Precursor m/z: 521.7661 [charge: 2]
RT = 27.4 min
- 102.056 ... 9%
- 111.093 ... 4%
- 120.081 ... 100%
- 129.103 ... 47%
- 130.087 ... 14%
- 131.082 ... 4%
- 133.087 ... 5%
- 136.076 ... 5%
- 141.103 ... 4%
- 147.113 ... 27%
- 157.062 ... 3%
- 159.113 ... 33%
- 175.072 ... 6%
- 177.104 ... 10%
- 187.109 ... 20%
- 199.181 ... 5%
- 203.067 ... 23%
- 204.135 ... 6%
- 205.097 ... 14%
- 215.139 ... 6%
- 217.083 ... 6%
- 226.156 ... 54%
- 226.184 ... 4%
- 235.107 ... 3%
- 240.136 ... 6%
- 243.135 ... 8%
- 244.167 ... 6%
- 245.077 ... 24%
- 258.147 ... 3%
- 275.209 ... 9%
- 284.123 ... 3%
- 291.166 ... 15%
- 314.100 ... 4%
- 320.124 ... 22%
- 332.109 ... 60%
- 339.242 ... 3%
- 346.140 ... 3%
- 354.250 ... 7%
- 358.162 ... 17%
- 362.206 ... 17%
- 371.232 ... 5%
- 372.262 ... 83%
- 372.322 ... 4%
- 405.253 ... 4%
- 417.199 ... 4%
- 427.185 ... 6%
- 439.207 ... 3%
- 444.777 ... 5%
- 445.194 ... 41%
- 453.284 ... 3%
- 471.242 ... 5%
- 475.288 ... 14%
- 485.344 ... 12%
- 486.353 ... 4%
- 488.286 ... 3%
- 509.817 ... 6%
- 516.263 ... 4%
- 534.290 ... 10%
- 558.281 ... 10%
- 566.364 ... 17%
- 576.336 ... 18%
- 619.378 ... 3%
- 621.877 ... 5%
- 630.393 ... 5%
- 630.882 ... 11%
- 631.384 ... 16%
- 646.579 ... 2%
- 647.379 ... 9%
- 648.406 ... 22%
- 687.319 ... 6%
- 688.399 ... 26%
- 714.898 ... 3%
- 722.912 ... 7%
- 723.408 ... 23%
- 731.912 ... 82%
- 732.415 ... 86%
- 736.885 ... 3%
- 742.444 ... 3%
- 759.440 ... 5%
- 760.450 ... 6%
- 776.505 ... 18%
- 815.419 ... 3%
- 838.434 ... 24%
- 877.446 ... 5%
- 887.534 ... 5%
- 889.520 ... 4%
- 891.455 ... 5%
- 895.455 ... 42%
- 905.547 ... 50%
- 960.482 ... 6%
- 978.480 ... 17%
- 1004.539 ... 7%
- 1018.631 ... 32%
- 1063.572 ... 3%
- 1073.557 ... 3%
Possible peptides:
1. FGDFTLASGK (99%)
Molecular formula: C48H71N11O15
Calculated monoisotopic mass: 1041.5131 Da
Matched intensity: 29%
Bond coverage: 9 of 9
Order taken from the database: none
Peak assignments: immonium F at 120.081; y1-H2O at 129.103; y1-NH3 at 130.087; y1 at 147.113; a2 at 177.104; y2-NH3 at 187.109; y2 at 204.135; b2 at 205.097; y3 at 291.166; b3 at 320.124; y4 at 362.206; y5 at 475.288; y6 at 576.336; y7 at 723.408; y8 at 838.434; y9-H2O at 877.446; y9 at 895.455
Further peaks fit a co-eluting peptide: VSDELIEKYLPKK/3 at m/z 521.30, with y2 at 275.209; y3 at 372.262; y4 at 485.344; y5 at 648.406; y6 at 776.505; y7 at 905.547; y8 at 1018.631

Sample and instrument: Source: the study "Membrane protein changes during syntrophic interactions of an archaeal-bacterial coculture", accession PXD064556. Species in the dataset: Nitratidesulfovibrio vulgaris str. Hildenborough and Methanococcus maripaludis S2. Experimental condition: treatment: monoculture; material: whole cells; medium: CCMA medium, anaerobic, 37 °C; time: stationary phase. Protein digestion was performed with trypsin. The spectra come from Orbitrap Exploris 480, and fragmentation was by HCD.